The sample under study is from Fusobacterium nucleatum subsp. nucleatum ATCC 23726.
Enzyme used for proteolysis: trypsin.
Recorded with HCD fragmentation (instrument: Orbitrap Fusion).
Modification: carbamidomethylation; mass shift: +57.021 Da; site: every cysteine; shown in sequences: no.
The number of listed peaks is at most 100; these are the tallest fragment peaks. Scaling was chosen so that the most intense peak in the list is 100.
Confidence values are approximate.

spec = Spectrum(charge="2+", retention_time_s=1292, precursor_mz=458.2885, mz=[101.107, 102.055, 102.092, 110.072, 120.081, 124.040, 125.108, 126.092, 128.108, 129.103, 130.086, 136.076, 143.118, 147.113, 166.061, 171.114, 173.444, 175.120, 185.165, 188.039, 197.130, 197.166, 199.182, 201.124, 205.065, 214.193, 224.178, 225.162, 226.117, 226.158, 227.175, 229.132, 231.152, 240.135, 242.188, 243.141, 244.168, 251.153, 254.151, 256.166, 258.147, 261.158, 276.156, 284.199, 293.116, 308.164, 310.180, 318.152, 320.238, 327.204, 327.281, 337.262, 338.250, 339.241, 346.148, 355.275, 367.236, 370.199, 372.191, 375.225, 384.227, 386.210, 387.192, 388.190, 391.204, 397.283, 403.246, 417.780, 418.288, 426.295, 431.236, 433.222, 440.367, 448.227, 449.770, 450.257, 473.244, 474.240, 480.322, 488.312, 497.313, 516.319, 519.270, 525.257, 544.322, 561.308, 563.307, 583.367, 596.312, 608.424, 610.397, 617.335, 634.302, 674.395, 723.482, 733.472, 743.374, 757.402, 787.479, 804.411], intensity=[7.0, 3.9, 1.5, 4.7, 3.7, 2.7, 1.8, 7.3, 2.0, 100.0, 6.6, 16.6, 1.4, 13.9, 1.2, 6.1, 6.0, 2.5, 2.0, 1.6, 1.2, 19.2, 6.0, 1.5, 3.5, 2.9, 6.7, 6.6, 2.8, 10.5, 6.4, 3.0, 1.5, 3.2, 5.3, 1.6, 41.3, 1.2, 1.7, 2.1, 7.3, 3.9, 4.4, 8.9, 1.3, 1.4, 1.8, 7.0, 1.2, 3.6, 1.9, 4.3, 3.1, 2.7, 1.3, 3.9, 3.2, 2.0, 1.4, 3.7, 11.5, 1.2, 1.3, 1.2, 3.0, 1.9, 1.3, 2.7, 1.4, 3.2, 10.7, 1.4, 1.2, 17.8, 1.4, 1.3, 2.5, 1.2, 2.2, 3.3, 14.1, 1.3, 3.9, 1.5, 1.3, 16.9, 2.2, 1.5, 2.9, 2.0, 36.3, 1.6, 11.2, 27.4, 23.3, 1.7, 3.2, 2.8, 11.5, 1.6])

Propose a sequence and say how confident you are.
KLLIGM[Oxidation]PK
Conf.: confident, 99%

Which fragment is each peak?
y1+ at 147.113, y2+ at 244.168, y3+ at 391.204, y4+ at 448.227, y5+ at 561.308, y6+ at 674.395, y7+ at 787.479, b2+ at 242.188, b3+ at 355.275, y1-H2O+ at 129.103, y1-NH3+ at 130.086, y2-H2O+ at 226.158, y3-CH4SO+ at 327.204, y4-CH4SO+ at 384.227, y5-CH4SO+ at 497.313, y6-CH4SO+ at 610.397, y7-CH4SO+ at 723.482, b2-H2O+ at 224.178, b2-NH3+ at 225.162, b3-H2O+ at 337.262, b3-NH3+ at 338.250, a1+ at 101.107, a2+ at 214.193, a3+ at 327.281, p-CH4SO++ at 426.295, internal LIG at 284.199, internal IGM[Oxidation] at 318.152, internal LLIG at 397.283, internal LIGM[Oxidation] at 431.236

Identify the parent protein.
Aminotransferase (HMPREF0397_0747, D5RC12), residues 240 to 247.

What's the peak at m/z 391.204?
The ion at m/z 391.204 is y3+, corresponding to the last 3 residues (MPK), charge 1+.

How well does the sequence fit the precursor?
By calculation the m/z is 458.2884, which means an error of +0.1 ppm.

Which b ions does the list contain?
b2 and b3.